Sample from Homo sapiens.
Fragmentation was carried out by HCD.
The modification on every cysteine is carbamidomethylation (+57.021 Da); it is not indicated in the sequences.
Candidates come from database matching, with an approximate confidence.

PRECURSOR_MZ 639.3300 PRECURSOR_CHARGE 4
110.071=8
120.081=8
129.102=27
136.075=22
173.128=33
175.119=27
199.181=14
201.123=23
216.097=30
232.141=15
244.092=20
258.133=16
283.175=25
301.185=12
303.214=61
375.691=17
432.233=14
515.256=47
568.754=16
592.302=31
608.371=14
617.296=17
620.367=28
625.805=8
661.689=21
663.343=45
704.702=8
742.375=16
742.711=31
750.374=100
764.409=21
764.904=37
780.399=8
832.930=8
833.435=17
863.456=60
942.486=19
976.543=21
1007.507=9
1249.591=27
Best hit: AGSINEVAFHPDEPIIISASSDKR at M+1 (probable, 90%)
Mods: none; Theoretical neutral mass: 2552.2871 Da; Cleavages seen: 11 of 23; Taxon: Homo sapiens
Interpreted peaks: 175.12 y1+, 303.21 y2+, 592.30 y5+, 663.34 y6+, 750.37 y7+, 375.69 y7++, 863.46 y8+, 432.23 y8++, 976.54 y9+, 764.41 y14++, 832.93 y15++, 216.10 b3+, 742.38 b8+, 173.13 int(SI-CO), 201.12 int(SI), 244.09 int(NE), 110.07 imm H, 120.08 imm F, 764.90 y14++ M+1, 833.44 y15++ M+1